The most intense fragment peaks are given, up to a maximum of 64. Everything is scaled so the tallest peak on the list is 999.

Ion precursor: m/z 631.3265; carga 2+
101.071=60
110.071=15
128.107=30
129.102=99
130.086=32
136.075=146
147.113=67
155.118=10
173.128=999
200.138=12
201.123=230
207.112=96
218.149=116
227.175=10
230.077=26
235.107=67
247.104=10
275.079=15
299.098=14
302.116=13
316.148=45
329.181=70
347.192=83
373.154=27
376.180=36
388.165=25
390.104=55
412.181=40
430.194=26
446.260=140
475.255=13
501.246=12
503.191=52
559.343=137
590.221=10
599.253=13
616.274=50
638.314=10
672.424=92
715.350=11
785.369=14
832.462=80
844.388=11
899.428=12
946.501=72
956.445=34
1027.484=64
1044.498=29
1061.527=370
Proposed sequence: TVDNC(+57.02)IIVEAK
ID confidence: firm, 99%
Monoisotopic mass: 1260.6384 Da | Protein's organism: Nasonia vitripennis | Precursor neutral mass: 1260.638 Da
Explained peaks:
m/z 173.128: a2
m/z 1061.527: y9
m/z 201.123: b2
m/z 446.260: y4
m/z 559.343: y5
m/z 218.149: y2
m/z 129.102: y1-H2O
m/z 672.424: y6
m/z 347.192: y3
m/z 832.462: y7
m/z 946.501: y8
m/z 329.181: y3-H2O
m/z 147.113: y1
m/z 390.104: internal DNC(+57.02)
m/z 503.191: internal DNC(+57.02)I
m/z 316.148: b3
m/z 412.181: b4-H2O
m/z 130.086: y1-NH3
m/z 1044.498: b9
m/z 430.194: b4
m/z 230.077: internal DN
m/z 388.165: internal NC(+57.02)I
m/z 275.079: internal NC(+57.02)
m/z 501.246: internal NC(+57.02)II
m/z 200.138: y2-H2O
m/z 590.221: b5
m/z 227.175: internal II

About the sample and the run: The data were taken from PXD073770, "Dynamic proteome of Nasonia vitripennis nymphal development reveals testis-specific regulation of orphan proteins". Origin (species): Nasonia vitripennis. Peptides were produced with trypsin as the protease. Instrument for these spectra: Q Exactive HF.